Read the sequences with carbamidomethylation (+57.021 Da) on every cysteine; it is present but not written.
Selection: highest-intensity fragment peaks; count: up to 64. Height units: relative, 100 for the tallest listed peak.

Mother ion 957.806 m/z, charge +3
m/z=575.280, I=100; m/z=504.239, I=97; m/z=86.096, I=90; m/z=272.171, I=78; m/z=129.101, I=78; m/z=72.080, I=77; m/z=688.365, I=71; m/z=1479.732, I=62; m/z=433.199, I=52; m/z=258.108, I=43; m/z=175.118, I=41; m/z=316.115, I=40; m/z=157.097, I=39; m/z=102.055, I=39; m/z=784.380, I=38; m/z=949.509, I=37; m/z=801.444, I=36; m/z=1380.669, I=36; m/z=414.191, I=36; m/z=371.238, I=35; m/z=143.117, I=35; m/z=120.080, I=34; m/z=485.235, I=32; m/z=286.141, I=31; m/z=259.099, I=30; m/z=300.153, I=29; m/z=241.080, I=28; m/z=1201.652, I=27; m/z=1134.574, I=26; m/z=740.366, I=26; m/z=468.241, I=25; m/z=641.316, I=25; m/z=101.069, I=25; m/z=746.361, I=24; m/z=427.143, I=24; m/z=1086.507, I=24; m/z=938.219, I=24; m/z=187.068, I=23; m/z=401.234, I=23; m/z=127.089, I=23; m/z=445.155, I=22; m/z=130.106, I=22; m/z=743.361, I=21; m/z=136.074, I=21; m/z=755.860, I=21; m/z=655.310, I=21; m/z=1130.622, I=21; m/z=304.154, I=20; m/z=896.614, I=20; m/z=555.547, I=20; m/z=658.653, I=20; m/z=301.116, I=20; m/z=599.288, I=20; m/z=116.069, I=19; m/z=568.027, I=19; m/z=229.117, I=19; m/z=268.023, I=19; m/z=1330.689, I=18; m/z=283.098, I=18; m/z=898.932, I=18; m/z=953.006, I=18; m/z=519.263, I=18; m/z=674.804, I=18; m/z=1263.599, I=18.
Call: [Carbamyl]-LETVESELHDIAVEEGEFLLAAEER, 85%
Matched intensity: 55%
Bonds covered: 13 of 24
Species: Haloferax mediterranei
Neutral mass: 2870.396 Da
Annotated peaks: 72.080 [imm. V] | 86.096 [imm. L/I] | 102.055 [imm. E] | 120.080 [imm. F] | 129.101 [a1] | 130.106 [a1 13C] | 157.097 [b1] | 175.118 [y1] | 229.117 [int. VE] | 286.141 [b2] | 300.153 [int. DIA] | 316.115 [int. EEG] | 401.234 [y7^2] | 433.199 [y3] | 445.155 [int. EEGE] | 468.241 [b4-H2O] | 504.239 [y4] | 575.280 [y5] | 655.310 [b11^2] | 688.365 [y6] | 740.366 [b13^2] | 746.361 [y13^2] | 801.444 [y7] | 1134.574 [y10] | 1263.599 [y11] | 1380.669 [b12] | 1479.732 [b13]

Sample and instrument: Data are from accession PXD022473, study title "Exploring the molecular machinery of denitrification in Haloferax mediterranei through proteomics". The sample was prepared from Haloferax mediterranei ATCC 33500. The sample: strain: R-4 (ATCC 33500); material: membrane fraction (detergent micelles); genotype: wild type; treatment: anaerobic with 50 mM nitrate (denitrifying); time: 6 days anaerobic incubation; medium: 20% salt water with 0.5% yeast extract; extract: Triton X-100 solubilised membrane proteins; method: reversed-phase peptide LC, positive ESI QTOF, Auto MS/MS. Protease for the digest: trypsin. Fragmentation type: CID.